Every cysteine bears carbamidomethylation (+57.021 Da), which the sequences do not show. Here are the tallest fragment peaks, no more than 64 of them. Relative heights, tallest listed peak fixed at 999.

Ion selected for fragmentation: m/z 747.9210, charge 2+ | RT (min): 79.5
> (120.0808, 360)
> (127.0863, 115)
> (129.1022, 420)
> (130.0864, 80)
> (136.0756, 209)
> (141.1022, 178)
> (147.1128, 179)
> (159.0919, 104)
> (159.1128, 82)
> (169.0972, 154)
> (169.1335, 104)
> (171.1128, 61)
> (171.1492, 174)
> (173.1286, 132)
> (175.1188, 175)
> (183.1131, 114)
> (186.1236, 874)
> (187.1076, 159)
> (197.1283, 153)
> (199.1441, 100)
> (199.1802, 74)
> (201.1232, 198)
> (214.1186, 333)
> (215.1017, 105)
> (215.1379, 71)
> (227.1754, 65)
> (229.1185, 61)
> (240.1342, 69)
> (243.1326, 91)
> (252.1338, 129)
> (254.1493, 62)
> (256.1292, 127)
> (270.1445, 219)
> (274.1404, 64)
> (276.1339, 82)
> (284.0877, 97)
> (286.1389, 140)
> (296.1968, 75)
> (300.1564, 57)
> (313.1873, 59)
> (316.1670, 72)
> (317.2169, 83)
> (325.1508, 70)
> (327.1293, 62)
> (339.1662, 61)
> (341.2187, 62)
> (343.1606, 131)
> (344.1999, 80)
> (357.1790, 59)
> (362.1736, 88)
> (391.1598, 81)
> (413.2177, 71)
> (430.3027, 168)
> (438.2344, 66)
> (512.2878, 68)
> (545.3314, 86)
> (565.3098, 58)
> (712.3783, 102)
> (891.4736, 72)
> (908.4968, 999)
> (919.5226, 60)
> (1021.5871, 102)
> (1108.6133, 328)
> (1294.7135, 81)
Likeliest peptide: ISSVSLPVFSVFGR
Confidence: 99%
Molecular formula: C70H111N17O19 | Intensity explained: 34% | Backbone bonds with an ion: 7 of 13 | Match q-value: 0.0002 | Taxon: Treponema denticola | Observed mass: 1493.827 Da | Residues whose order the peaks leave open: I1-S2, S3-V4, P7-V8, S10-G13
Annotated peaks:
ion	m/z
y1	175.1188
y5	565.3098
y6	712.3783
y8	908.4968
y9	1021.5871
y10	1108.6133
y12	1294.7135
b2	201.1232
y8-17	891.4736
b2-18	183.1131
b3-18	270.1445
a2	173.1286
int SSV-18	256.1292
int SSV	274.1404
imm F	120.0808

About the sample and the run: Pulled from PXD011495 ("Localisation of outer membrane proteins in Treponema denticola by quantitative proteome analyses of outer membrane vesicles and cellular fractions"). Sampled organism(s): Treponema denticola ATCC 35405. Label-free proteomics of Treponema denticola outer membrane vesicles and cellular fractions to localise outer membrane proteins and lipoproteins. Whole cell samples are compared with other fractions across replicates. Sample details: strain: ATCC 35405. enzyme=trypsin. Acquired on Q Exactive.